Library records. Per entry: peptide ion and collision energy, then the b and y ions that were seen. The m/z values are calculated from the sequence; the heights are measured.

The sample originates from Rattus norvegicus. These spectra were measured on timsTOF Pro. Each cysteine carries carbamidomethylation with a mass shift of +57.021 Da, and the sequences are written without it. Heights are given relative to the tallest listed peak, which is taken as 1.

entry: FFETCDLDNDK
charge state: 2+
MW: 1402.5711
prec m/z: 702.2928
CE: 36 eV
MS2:
376.183,0.34[y(3)] 424.187,0.39[b(3)] 491.210,0.58[y(4)]
604.294,0.69[y(5)] 719.321,0.70[y(6)] 800.292,0.19[b(6)]
879.351,0.67[y(7)] 980.399,1.00[y(8)] 1109.442,0.67[y(9)]
1256.510,0.75[y(10)]

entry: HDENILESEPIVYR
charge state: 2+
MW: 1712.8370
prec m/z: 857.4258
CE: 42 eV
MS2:
253.093,0.78[b(2)] 437.251,0.68[y(3)] 496.179,0.57[b(4)]
609.263,0.82[b(5)] 647.388,0.78[y(5)] 722.347,1.00[b(6)]
851.389,0.50[b(7)] 938.421,0.70[b(8)] 992.505,0.24[y(8)]
1105.589,0.53[y(9)] 1164.517,0.64[b(10)]

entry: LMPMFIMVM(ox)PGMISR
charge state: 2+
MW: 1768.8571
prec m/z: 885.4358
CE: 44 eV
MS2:
262.151,0.87[y(2)] 473.225,0.31[b(4)] 506.276,0.77[y(4)]
620.294,0.33[b(5)] 660.350,0.71[y(6)] 733.378,0.47[b(6)]
807.385,0.78[y(7)] 906.454,1.00[y(8)] 1037.494,0.45[y(9)]
1150.578,0.47[y(10)] 1395.637,0.14[b(12)] 1525.740,0.42[y(13)]

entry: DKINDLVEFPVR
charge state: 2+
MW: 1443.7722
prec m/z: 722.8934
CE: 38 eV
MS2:
357.213,0.95[b(3)] 518.309,0.92[y(4)] 586.283,0.66[b(5)]
647.351,1.00[y(5)] 746.420,0.58[y(6)] 859.504,0.39[y(7)]
974.531,0.64[y(8)] 1088.573,0.75[y(9)] 1270.668,0.41[b(11)]

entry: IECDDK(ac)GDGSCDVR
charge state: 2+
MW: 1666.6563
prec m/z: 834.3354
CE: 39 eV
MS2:
243.134,0.32[b(2)] 274.187,0.48[y(2)] 389.214,0.23[y(3)]
403.165,0.21[b(3)] 518.192,0.33[b(4)] 549.245,0.26[y(4)]
633.218,0.29[b(5)] 636.277,0.16[y(5)] 693.298,1.00[y(6)]
803.324,0.17[b(6)] 808.325,0.54[y(7)] 860.345,0.26[b(7)]
865.347,0.54[y(8)] 975.372,0.10[b(8)] 1032.394,0.17[b(9)]
1035.452,0.46[y(9)] 1119.426,0.15[b(10)] 1150.479,0.30[y(10)]
1265.506,0.12[y(11)] 1279.457,0.06[b(11)] 1394.484,0.06[b(12)]
1425.537,0.15[y(12)] 1493.552,0.07[b(13)]

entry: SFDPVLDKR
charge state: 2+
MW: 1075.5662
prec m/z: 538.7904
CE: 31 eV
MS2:
303.214,0.38[y(2)] 350.135,0.40[b(3)] 418.241,0.23[y(3)]
447.187,0.52[b(4)] 531.325,0.83[y(4)] 546.256,0.41[b(5)]
630.393,0.54[y(5)] 727.446,1.00[y(6)] 842.473,0.67[y(7)]

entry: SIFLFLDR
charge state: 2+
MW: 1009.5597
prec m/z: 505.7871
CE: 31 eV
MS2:
348.192,0.21[b(3)] 403.230,0.04[y(3)] 550.298,0.24[y(4)]
663.382,0.38[y(5)] 810.451,1.00[y(6)]

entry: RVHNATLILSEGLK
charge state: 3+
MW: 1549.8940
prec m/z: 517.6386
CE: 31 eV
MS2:
254.143,0.46[b(4)^2] 289.662,0.29[b(5)^2] 340.185,0.37[b(6)^2]
393.236,0.57[b(3)] 446.261,0.30[y(4)] 453.269,0.33[b(8)^2]
507.279,0.24[b(4)] 533.293,1.00[y(5)] 553.327,0.47[b(10)^2]
578.316,0.20[b(5)] 646.359,0.65[b(12)^2] 646.377,0.97[y(6)]
648.370,0.39[y(12)^2] 679.363,0.48[b(6)] 759.461,0.81[y(7)]
792.448,0.51[b(7)] 872.545,0.51[y(8)] 905.532,0.23[b(8)]
973.593,0.15[y(9)] 1018.616,0.18[b(9)] 1291.712,0.11[b(12)]

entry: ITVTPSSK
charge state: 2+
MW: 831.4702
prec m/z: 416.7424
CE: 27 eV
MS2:
215.139,0.52[b(2)] 321.177,0.35[y(3)] 418.230,0.43[y(4)]
519.277,0.19[y(5)] 618.346,0.41[y(6)] 719.393,1.00[y(7)]

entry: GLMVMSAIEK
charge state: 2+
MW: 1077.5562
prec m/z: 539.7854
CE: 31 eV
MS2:
302.153,0.52[b(3)] 389.239,0.46[y(3)] 401.222,0.41[b(4)]
460.277,0.35[y(4)] 547.309,0.28[y(5)] 678.349,0.39[y(6)]
777.417,1.00[y(7)] 908.458,0.45[y(8)]

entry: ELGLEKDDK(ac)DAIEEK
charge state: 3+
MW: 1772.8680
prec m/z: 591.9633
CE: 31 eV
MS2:
276.155,0.24[y(2)] 300.155,0.39[b(3)] 405.198,0.29[y(3)]
437.729,0.37[y(7)^2] 518.282,0.39[y(4)] 535.772,0.30[b(9)^2]
589.319,0.30[y(5)] 616.804,0.51[y(10)^2] 681.325,0.78[y(11)^2]
685.346,0.37[b(12)^2] 704.346,0.27[y(6)] 737.867,0.32[y(12)^2]
766.378,1.00[y(13)^2] 785.404,0.25[b(7)] 822.920,0.34[y(14)^2]
874.452,0.28[y(7)] 900.431,0.28[b(8)] 989.479,0.09[y(8)]
1104.505,0.24[y(9)] 1185.563,0.14[b(10)]

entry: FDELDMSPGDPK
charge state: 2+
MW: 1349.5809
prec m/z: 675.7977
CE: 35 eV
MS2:
244.166,0.83[y(2)] 392.145,0.66[b(3)] 505.229,0.60[b(4)]
513.267,0.90[y(5)] 600.299,0.48[y(6)] 620.256,0.50[b(5)]
731.339,1.00[y(7)] 751.297,0.48[b(6)] 838.329,0.53[b(7)]
846.366,0.28[y(8)] 959.450,0.39[y(9)] 1088.493,0.98[y(10)]

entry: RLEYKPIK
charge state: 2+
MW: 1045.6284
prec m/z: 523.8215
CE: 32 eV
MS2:
260.197,0.11[y(2)] 357.250,0.28[y(3)] 399.235,0.15[b(3)]
485.345,0.22[y(4)] 562.298,0.35[b(4)] 648.408,0.20[y(5)]
690.393,1.00[b(5)] 777.451,0.12[y(6)] 787.446,0.13[b(6)]
890.535,0.07[y(7)] 900.530,0.34[b(7)]

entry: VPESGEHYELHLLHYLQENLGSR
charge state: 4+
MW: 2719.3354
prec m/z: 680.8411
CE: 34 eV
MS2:
319.172,0.58[y(3)] 571.262,0.82[b(10)^2] 599.267,0.87[b(6)]
639.791,1.00[b(11)^2] 675.342,0.75[y(6)] 790.421,0.95[y(13)^2]
803.401,0.50[y(7)] 916.485,0.10[y(8)] 993.016,0.73[y(16)^2]
1079.548,0.45[y(9)]